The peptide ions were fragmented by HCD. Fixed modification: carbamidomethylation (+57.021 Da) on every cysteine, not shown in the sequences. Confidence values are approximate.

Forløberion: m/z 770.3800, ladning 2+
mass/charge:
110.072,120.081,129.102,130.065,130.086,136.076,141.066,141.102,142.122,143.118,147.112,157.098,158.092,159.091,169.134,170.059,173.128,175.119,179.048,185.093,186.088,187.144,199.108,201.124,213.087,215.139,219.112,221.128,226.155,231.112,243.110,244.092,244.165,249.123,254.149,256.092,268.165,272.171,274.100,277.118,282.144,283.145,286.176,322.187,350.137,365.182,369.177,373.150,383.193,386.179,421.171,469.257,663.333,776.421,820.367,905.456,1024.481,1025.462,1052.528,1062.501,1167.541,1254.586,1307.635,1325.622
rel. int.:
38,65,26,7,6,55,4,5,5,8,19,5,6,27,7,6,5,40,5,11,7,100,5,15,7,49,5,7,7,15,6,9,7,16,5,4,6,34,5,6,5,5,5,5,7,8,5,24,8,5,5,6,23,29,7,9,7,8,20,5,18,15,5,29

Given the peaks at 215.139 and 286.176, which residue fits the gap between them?
The interval measures 71.037 and matches alanine (A), residue mass 71.037.

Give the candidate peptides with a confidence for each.
TLASDFEIGHFFR
Estimated confidence: confident, 99%

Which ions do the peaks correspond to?
175.119 [y1], 322.187 [y2], 469.257 [y3], 663.333 [y5], 776.421 [y6], 905.456 [y7], 1052.528 [y8], 1167.541 [y9], 1254.586 [y10], 1325.622 [y11], 215.139 [b2], 286.176 [b3], 158.092 [y1-NH3], 268.165 [b3-H2O], 187.144 [a2], 249.123 [internal FE-CO], 256.092 [internal ASD-H2O], 274.100 [internal ASD], 277.118 [internal FE], 350.137 [internal SDF], 421.171 [internal ASDF], 110.072 [immonium H], 120.081 [immonium F]

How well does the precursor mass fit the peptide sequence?
Calculated m/z 770.3832 implies an error of -4.1 ppm.

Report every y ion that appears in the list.
y1, y2, y3, y5, y6, y7, y8, y9, y10 and y11.

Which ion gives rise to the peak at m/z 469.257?
That's y3 at m/z 469.257, in other words the last 3 residues (FFR), charge 1+.